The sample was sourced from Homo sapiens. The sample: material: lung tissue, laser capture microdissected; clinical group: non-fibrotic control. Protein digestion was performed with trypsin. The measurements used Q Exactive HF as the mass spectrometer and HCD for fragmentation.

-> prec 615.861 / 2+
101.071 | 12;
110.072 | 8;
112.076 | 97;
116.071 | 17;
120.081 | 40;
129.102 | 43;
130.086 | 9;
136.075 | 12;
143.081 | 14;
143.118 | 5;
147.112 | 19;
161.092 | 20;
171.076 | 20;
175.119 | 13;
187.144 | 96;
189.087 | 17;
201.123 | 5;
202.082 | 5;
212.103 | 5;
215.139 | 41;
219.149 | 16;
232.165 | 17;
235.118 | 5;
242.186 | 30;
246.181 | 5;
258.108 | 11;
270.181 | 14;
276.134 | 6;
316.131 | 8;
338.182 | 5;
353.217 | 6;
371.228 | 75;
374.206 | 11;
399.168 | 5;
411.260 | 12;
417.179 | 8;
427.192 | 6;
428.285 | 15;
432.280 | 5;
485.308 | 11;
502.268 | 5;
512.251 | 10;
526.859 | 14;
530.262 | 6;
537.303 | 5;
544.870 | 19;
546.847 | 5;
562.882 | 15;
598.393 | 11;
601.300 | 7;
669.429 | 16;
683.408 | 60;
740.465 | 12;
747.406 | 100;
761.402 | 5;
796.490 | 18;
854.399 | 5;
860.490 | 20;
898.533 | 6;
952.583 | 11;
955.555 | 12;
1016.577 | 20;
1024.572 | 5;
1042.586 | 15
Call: TLK[Formyl]IPAM[Oxidation]TIAK
ID confidence: fair, 75%
Alternative assignments: TLK[Formyl]IP[Oxidation]AMTIAK - speculative, 15%
The doubt is over which residue is modified.
Protein: 60 kDa heat shock protein, mitochondrial (HSPD1, P10809) | Position in protein: 471-481 | Protein's organism: Homo sapiens
Fragment annotation, assuming the first:
m/z 747.41: y(7)
m/z 187.14: a(2)
m/z 371.23: b(3)
m/z 683.41: y(7)-CH4SO
m/z 129.10: y(1)-H2O
m/z 215.14: b(2)
m/z 1016.58: y(9)
m/z 860.49: y(8)
m/z 147.11: y(1)
m/z 796.49: y(8)-CH4SO
m/z 952.58: y(9)-CH4SO
m/z 374.21: y(7) 2+
m/z 130.09: y(1)-NH3
m/z 417.18: int. PAM[Oxidation]T
m/z 316.13: int. PAM[Oxidation]
m/z 601.30: int. PAM[Oxidation]TIA
m/z 353.22: b(3)-H2O
m/z 530.26: int. PAM[Oxidation]TI
m/z 432.28: y(4)
m/z 201.12: y(2)-NH3